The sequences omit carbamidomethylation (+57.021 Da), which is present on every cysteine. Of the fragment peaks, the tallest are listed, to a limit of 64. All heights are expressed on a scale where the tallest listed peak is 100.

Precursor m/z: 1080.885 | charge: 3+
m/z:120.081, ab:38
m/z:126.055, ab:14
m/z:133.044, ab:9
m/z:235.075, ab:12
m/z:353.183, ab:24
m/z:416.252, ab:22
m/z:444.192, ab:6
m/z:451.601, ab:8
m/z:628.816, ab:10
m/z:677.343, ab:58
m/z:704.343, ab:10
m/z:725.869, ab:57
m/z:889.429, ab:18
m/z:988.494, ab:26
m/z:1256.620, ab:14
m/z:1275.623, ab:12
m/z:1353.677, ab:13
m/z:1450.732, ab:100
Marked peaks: {"1256.62": "y11", "628.82": "y11 2+", "1353.68": "y12", "677.34": "y12 2+", "1450.73": "y13", "725.87": "y13 2+", "889.43": "b10", "988.49": "b11", "444.19": "internal PSVC", "704.34": "internal PSVCFL", "120.08": "imm F", "133.04": "imm C(cam)"}
First choice: VLSSSGSEAAVPSVCFLVPPPNQEAQEAITR (confidence 0.60) / other (confidence 0.40)
Precursor neutral mass: 3239.633 Da

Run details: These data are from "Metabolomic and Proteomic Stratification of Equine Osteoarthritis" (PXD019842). Species sampled: Equus caballus. Sample details: material: synovial fluid; extract: ProteoMiner depleted. The peptides result from digestion with trypsin. The measurements were made on Q Exactive.